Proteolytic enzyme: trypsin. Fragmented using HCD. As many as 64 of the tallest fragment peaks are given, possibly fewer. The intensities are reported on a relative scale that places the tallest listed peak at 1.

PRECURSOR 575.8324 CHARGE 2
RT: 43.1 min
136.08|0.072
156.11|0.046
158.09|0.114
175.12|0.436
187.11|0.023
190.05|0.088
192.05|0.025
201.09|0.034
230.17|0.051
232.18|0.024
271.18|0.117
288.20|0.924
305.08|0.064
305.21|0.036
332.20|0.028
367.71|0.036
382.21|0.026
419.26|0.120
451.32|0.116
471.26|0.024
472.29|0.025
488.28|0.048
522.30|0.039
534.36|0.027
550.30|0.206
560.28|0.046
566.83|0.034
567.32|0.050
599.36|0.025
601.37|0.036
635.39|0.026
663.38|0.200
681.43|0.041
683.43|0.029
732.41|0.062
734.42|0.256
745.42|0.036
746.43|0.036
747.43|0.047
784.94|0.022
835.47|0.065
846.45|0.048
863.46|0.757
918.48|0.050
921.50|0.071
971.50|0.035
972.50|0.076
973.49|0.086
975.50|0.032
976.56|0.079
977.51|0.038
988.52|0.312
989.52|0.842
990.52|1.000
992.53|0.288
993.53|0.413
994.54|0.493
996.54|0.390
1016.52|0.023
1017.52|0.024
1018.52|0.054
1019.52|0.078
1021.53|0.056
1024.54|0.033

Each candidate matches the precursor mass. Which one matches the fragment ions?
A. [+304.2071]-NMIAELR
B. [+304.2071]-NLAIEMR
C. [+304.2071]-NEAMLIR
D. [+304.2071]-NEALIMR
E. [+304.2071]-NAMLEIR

Option A: [+304.2071]-NMIAELR. The matched b and y ions number 11 for A, 4 for B, 6 for C, 4 for D and 7 for E.

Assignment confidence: confident
Marked peaks:
- 158.09: y1-NH3
- 175.12: y1
- 271.18: y2-NH3
- 288.20: y2
- 305.21: tag ion
- 419.26: b1
- 471.26: y4-NH3
- 488.28: y4
- 522.30: a2
- 550.30: b2
- 566.83: precursor-H2O++
- 567.32: precursor-NH3++
- 601.37: y5
- 635.39: a3
- 663.38: b3
- 732.41: y6
- 734.42: b4
- 835.47: a5
- 863.46: b5
- 976.56: b6